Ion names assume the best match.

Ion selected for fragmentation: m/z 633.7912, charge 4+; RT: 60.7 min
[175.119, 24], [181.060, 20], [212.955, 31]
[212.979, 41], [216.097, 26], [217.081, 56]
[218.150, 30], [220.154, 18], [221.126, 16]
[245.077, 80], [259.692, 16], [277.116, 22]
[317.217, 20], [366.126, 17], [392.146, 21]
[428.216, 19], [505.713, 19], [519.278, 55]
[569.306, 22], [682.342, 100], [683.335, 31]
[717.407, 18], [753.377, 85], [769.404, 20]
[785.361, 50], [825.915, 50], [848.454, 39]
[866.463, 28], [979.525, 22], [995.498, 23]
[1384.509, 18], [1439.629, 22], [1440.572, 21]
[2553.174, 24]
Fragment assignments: 218.15: y2 +AK | 317.22: y3 +V | 519.28: y5 +SD | 682.34: y6 +Y | 753.38: y7 +A | 866.46: y8 +I | 995.50: y9 +E | 825.92: y15++ | 245.08: b2 +DE | 392.15: b3 +F | 848.45: y8-H2O | 217.08: a2 | 216.10: int(TN) | 277.12: int(EF) | 428.22: int(PSDK)
Peptide candidates:
- DEFTNTC(+71.04)PSDKEVEIAYSDVAK (fairly high, 90%)
Intensity explained: 59%; Bonds covered: 10 of 21; Protein match: Chloride intracellular channel protein 4 (CLIC4, Q9XSA7); Protein positions: 228-249; Observed mass: 2531.136 Da; Residues whose order the peaks leave open: D1-E2, T4-C7, P8-V13, S18-D19, A21-K22

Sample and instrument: Species: Bos taurus. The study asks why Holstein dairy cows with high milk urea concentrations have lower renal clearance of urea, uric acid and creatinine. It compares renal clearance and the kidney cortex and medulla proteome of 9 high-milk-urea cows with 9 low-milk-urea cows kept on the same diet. Recorded for this sample: strain: German Holstein; material: kidney cortex and medulla; medium: total mixed ration, 15% crude protein. Digested with trypsin. Instrument used: Q Exactive HF.